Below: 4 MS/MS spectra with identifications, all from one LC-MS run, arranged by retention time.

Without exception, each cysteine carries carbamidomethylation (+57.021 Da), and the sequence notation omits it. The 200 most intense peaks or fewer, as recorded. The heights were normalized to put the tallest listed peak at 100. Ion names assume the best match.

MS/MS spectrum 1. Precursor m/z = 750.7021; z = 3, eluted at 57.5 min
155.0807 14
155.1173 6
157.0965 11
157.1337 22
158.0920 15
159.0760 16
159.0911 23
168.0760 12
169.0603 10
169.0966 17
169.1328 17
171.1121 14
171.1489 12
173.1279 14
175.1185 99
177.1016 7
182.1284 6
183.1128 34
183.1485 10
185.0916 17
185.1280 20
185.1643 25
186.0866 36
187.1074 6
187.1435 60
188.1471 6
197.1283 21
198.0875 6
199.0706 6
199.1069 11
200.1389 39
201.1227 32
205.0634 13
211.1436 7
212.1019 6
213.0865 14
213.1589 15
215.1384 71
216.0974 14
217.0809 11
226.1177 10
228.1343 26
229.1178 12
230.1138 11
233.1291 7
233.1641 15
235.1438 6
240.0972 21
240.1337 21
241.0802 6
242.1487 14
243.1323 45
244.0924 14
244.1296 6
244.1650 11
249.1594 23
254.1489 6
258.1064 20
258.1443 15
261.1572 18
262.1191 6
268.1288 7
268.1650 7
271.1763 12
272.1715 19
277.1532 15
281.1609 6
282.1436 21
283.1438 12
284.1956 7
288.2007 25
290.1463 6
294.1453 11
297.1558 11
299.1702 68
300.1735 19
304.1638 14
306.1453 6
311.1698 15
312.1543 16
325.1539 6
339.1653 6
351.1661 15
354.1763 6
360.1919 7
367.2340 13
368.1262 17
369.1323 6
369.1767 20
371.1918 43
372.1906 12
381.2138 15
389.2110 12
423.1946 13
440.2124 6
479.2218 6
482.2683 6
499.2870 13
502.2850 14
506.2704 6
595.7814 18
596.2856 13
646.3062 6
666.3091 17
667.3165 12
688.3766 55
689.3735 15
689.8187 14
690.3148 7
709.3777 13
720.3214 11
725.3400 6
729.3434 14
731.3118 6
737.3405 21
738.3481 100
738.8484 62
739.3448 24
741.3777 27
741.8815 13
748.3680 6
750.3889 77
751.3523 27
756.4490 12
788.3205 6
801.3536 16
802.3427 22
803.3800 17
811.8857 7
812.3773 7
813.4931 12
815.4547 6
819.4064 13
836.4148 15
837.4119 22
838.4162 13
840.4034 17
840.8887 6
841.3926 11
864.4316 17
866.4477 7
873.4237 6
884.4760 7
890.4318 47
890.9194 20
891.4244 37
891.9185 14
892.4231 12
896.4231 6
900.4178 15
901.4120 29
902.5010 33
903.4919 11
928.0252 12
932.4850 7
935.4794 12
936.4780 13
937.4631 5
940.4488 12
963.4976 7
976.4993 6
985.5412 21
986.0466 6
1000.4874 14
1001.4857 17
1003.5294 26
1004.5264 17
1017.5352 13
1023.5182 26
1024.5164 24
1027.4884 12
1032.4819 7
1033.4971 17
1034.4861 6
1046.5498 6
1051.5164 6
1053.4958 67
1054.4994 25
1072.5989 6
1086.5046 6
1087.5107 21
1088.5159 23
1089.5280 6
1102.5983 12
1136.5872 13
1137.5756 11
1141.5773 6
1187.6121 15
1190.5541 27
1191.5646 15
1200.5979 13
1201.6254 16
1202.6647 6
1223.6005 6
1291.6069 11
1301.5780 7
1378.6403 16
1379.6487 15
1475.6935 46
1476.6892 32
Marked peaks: y(1) at 175.1185; y(2) at 290.1463; y(3) at 389.2110; y(5) at 688.3766; y(7) at 890.4318; y(8) at 1053.4958; y(9) at 1190.5541; y(9)^2+ at 595.7814; y(10) at 1291.6069; y(10)^2+ at 646.3062; y(11) at 1378.6403; y(11)^2+ at 689.8187; y(12) at 1475.6935; y(12)^2+ at 738.3481; y(13)^2+ at 811.8857; y(15)^2+ at 890.9194; y(16)^2+ at 940.4488; b(2) at 243.1323; b(3) at 371.1918; y(1)-17 at 158.0920; y(3)-17 at 372.1906; y(12)-18^2+ at 729.3434; a(2) at 215.1384; int(VTG-18) at 240.1337; int(VTG) at 258.1443; int(TGF) at 306.1453; int(PSTH) at 423.1946; Imm-W at 159.0911; y(9)^2+ isotope at 596.2856; y(11)^2+ isotope at 690.3148; y(12)^2+ isotope at 738.8484; y(12)^2+ 2nd isotope at 739.3448; y(15)^2+ isotope at 891.4244; y(15)^2+ 2nd isotope at 891.9185; y(15)^2+ 3rd isotope at 892.4231; y(8) isotope at 1054.4994; y(9) isotope at 1191.5646; y(11) isotope at 1379.6487; y(12) isotope at 1476.6892
Best hit: IEQVTGFPSTHYSDWIVDR (confidence 99%)
Source protein: Prolyl 4-hydroxylase alpha subunit domain-containing protein (PHATRDRAFT_31846, B7FPI2)
Protein positions: 329-347

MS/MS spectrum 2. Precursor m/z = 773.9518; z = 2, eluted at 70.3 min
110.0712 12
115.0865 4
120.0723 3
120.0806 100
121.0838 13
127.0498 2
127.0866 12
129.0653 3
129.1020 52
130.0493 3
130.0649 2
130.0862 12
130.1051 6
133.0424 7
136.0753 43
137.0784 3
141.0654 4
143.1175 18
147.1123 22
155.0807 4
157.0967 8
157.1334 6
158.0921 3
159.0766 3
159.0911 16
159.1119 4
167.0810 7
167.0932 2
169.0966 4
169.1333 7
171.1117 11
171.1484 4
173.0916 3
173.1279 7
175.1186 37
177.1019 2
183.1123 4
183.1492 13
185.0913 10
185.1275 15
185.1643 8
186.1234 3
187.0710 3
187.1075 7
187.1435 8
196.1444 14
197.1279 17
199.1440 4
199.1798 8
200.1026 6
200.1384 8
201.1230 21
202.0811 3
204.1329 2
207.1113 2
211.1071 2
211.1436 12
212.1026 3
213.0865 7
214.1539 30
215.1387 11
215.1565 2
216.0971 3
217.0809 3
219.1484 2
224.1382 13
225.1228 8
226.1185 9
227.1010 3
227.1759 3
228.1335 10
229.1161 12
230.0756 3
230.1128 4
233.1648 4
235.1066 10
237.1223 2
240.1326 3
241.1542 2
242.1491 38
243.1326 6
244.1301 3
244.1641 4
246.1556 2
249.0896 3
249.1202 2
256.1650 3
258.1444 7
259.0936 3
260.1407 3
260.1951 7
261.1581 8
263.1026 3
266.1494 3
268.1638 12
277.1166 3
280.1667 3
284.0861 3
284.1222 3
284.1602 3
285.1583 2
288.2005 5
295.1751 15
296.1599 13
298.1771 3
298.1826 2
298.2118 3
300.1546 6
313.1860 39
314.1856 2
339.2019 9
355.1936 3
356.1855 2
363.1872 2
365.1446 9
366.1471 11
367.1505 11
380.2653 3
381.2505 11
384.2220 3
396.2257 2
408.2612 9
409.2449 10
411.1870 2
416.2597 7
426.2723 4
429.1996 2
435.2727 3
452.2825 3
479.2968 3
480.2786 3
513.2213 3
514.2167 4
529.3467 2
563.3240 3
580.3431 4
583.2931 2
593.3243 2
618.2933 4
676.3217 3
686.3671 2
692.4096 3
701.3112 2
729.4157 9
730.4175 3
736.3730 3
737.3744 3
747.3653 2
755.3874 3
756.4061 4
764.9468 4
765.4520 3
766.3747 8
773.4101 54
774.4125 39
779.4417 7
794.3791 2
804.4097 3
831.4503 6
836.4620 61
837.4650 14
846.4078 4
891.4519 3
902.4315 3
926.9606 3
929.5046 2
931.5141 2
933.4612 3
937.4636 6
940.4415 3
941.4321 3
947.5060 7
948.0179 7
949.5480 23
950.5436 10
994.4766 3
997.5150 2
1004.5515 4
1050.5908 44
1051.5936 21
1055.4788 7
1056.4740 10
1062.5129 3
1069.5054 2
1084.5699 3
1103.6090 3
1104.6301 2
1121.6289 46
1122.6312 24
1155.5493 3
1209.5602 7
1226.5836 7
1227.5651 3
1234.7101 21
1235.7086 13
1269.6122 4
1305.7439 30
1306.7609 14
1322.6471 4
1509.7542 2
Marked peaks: y(1) at 175.1186; y(2) at 288.2005; y(3) at 416.2597; y(4) at 529.3467; y(5) at 692.4096; y(6) at 779.4417; y(7) at 836.4620; y(8) at 949.5480; y(9) at 1050.5908; y(10) at 1121.6289; y(11) at 1234.7101; y(12) at 1305.7439; b(2) at 242.1491; b(3) at 313.1860; b(4) at 426.2723; y(1)-17 at 158.0921; y(10)-18 at 1103.6090; b(2)-18 at 224.1382; b(2)-17 at 225.1228; b(3)-18 at 295.1751; b(3)-17 at 296.1599; b(4)-18 at 408.2612; b(4)-17 at 409.2449; b(5)-18 at 479.2968; b(5)-17 at 480.2786; b(6)-18 at 580.3431; a(2) at 214.1539; parent-18^2+ at 764.9468; int(IG-28) at 143.1175; int(AT-18) at 155.0807; int(LA-28) at 157.1334; int(IG) at 171.1117; int(AT) at 173.0916; int(LA) at 185.1275; int(TI-28) at 187.1435; int(TI-18) at 197.1279; int(TI) at 215.1387; int(IGS-18) at 240.1326; int(ALA) at 256.1650; int(IGS) at 258.1444; int(LAL) at 298.2118; Imm-Y at 136.0753; Imm-Y isotope at 137.0784; a(2) isotope at 215.1565; parent-18^2+ isotope at 765.4520; y(7) isotope at 837.4650; y(8) isotope at 950.5436; y(9) isotope at 1051.5936; y(10) isotope at 1122.6312; y(11) isotope at 1235.7086
Best hit: QLALATIGSYIQLR (confidence 99%)
Source protein: Uncharacterized protein (PTTT1_LOCUS55213, A0A8J9SHC8)
Protein positions: 454-467
Another precursor seems to contribute: LPSVATELADLFEEKNQASEK (3+, m/z 773.73): y(1) at 147.1123; b(2) at 211.1436; b(3) at 298.1771; y(3) at 363.1872; y(6) at 676.3217; y(8) at 933.4612; b(10) at 997.5150; y(11) at 1322.6471

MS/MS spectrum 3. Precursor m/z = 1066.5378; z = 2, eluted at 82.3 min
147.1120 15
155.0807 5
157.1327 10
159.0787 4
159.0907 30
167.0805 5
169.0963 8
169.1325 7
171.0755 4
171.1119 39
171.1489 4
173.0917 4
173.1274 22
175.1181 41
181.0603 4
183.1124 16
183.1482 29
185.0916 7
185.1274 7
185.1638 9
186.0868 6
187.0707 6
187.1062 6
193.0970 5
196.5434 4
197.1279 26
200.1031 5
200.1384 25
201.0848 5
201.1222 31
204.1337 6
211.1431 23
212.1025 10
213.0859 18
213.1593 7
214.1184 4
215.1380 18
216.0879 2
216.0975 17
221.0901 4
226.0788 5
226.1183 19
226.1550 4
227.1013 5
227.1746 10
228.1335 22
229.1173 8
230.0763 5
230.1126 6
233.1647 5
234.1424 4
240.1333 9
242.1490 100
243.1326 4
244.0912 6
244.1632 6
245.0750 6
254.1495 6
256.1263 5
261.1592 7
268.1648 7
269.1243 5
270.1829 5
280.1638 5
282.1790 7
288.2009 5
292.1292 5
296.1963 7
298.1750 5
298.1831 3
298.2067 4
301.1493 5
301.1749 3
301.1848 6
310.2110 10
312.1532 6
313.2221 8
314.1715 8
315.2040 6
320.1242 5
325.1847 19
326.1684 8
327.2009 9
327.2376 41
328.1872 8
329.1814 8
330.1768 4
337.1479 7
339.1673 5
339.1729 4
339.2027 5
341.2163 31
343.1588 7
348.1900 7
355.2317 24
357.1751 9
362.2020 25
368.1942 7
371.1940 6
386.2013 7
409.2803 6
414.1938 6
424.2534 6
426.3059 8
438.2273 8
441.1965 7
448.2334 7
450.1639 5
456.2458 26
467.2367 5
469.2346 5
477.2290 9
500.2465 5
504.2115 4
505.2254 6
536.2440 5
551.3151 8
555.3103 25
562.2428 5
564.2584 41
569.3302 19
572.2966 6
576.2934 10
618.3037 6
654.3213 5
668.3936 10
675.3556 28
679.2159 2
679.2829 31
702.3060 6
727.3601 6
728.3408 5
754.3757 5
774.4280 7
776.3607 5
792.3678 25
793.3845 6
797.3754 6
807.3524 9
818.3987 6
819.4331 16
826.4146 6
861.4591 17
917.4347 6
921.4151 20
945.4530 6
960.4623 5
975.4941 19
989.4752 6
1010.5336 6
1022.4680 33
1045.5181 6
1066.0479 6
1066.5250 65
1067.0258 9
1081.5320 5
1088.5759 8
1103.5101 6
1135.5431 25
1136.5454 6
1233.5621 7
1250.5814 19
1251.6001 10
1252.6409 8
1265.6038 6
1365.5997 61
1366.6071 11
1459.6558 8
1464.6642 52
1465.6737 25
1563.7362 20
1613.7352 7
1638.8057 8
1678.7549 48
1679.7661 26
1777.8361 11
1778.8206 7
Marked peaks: y(1) at 147.1120; y(2) at 234.1424; y(4) at 362.2020; y(5) at 477.2290; y(6) at 564.2584; y(7) at 679.2829; y(8) at 792.3678; y(9) at 921.4151; y(10) at 1022.4680; y(11) at 1135.5431; y(12) at 1250.5814; y(13) at 1365.5997; y(14) at 1464.6642; y(15) at 1563.7362; y(16) at 1678.7549; y(17) at 1777.8361; b(2) at 171.1119; b(3) at 242.1490; b(4) at 355.2317; b(6) at 569.3302; b(7) at 668.3936; y(12)-17 at 1233.5621; b(6)-18 at 551.3151; a(4) at 327.2376; parent^2+ at 1066.5250; int(GAS) at 216.0975; int(DGA) at 244.0912; int(VDV) at 314.1715; int(IVD) at 328.1872; int(GAIV) at 341.2163; parent^2+ isotope at 1067.0258; y(11) isotope at 1136.5454; y(13) isotope at 1366.6071; y(14) isotope at 1465.6737; y(16) isotope at 1679.7661
Best hit: LGAIVDVVDDLTELDSDGASK (confidence 99%)
Source protein: TauD/TfdA-like domain-containing protein (PHATRDRAFT_34422, B7FW01)
Protein positions: 51-71

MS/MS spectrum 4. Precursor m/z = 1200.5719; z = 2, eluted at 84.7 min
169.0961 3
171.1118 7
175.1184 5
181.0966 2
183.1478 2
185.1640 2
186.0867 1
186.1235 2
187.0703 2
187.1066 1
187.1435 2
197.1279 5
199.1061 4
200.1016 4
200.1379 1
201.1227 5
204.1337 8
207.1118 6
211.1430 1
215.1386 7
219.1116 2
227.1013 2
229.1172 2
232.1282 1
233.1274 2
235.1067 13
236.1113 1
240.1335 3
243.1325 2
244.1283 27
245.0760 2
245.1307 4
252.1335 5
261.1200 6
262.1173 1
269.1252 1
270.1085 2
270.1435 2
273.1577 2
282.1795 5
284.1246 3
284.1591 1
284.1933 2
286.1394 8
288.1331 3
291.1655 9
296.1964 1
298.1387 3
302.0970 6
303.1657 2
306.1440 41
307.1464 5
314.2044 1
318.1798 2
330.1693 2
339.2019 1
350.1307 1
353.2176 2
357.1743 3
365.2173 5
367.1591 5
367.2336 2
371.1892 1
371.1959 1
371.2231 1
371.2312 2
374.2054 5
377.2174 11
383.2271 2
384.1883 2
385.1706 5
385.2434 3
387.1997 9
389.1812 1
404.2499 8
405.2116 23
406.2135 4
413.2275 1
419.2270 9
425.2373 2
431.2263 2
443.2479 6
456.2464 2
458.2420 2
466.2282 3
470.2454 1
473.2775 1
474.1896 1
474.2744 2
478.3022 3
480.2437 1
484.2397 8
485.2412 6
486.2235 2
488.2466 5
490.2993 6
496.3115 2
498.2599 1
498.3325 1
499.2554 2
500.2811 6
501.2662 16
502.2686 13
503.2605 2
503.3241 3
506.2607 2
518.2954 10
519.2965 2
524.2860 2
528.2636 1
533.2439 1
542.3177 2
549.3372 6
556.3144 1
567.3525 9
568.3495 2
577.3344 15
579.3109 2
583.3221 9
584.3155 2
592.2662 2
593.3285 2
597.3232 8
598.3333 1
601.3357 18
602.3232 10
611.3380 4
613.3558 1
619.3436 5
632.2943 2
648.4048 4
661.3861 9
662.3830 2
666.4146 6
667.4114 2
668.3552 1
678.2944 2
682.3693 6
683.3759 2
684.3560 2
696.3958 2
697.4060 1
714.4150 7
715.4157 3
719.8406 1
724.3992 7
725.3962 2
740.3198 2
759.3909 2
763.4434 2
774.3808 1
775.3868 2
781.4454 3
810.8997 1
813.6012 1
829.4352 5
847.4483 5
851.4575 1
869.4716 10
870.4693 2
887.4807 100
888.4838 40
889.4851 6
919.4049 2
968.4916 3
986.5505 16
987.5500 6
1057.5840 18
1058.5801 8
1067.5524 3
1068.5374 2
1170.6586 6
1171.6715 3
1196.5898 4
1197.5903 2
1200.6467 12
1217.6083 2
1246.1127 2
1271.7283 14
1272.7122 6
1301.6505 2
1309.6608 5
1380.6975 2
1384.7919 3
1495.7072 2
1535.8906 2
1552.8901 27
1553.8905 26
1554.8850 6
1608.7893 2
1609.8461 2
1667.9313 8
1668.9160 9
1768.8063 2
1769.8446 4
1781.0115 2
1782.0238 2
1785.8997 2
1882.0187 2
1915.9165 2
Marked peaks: y(2) at 204.1337; y(5) at 577.3344; y(6) at 724.3992; y(8) at 968.4916; y(9) at 1067.5524; y(10) at 1196.5898; y(11) at 1309.6608; y(12) at 1380.6975; y(13) at 1495.7072; y(14) at 1608.7893; y(16) at 1915.9165; b(2) at 187.0703; b(3) at 286.1394; b(4) at 357.1743; b(6) at 632.2943; y(2)-18 at 186.1235; y(2)-17 at 187.1066; y(6) isotope at 725.3962; y(10) isotope at 1197.5903
Best hit: ADVAQFCLDALEVEDFPYIGK (confidence 90%)
Source protein: NAD(P)-binding domain-containing protein (PHATRDRAFT_42659, B7FP35)
Protein positions: 236-256

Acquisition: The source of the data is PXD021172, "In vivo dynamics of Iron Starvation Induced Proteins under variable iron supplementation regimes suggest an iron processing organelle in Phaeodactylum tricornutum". Species sampled: Phaeodactylum tricornutum. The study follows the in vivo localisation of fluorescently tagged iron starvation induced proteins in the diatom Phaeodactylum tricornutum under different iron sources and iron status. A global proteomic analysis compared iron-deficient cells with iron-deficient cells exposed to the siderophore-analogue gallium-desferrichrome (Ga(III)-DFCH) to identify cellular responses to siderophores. Cells grown in Mf medium, then 3 days iron-deficient ± 1 µM Ga(III)-DFCH; sonication with digitonin, acetone precipitation, trypsin digestion, ZipTip desalting; nanoLC C18 50 cm, 2 h gradient, Q Exactive Plus, HCD Top20 DDA. Experimental condition: material: cells. Protease: trypsin. What were the spectra measured on? Q Exactive Plus.